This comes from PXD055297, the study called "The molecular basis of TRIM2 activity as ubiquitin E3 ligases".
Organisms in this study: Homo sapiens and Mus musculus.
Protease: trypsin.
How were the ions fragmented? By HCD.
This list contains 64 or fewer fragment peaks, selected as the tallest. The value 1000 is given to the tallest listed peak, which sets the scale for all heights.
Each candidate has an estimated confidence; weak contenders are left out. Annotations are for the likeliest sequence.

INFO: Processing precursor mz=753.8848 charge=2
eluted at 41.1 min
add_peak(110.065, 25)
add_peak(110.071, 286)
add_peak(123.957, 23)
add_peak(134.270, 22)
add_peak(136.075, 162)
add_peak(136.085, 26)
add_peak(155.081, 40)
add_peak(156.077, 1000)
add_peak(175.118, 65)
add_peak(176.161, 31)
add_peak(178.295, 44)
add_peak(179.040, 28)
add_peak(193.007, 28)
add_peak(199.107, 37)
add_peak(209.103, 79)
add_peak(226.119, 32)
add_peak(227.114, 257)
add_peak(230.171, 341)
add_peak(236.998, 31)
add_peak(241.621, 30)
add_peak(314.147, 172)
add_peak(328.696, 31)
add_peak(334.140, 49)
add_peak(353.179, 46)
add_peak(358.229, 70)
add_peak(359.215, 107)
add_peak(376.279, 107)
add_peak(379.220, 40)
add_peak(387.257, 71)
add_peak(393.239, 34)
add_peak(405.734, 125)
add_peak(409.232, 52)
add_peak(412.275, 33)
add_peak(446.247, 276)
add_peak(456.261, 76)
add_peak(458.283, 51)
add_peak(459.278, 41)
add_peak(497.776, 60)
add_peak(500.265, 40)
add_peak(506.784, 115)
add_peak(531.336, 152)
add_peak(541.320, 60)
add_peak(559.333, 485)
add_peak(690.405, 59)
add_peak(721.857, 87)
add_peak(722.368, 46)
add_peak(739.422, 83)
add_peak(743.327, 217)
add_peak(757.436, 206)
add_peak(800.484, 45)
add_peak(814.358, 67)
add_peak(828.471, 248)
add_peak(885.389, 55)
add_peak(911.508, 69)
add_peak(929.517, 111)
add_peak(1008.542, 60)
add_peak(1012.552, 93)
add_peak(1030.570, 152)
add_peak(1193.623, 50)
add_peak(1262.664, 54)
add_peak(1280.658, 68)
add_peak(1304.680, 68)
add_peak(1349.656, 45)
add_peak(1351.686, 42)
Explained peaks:
mz,ion
156.077,y1
227.114,y2
314.147,y3
359.215,b1
446.247,b2
559.333,b3
757.436,b5
828.471,b6
929.517,b7
1030.570,b8
1193.623,b9
1280.658,b10
1351.686,b11
209.103,y2-H2O
541.320,b3-H2O
739.422,b5-H2O
911.508,b7-H2O
1012.552,b8-H2O
1262.664,b10-H2O
531.336,a3
199.107,int(PT)
110.071,Imm-H
136.075,Imm-Y
230.171,cleaved tag
Candidates, best first: {"[TMT6plex]-ESLPTATTYSAH": "high"}
Modifications: a TMT 6/10/11-plex tag on the N-terminus; Theoretical neutral mass: 1505.7565 Da; Share of listed intensity explained: 67%; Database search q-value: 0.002; Protein match: Mitochondrial nicotinamide adenine dinucleotide transporter SLC25A51 (Slc25a51, Q5HZI9); Residues: 200-211; Observed mass: 1505.755 Da; Cleavage: one end was not made by the enzyme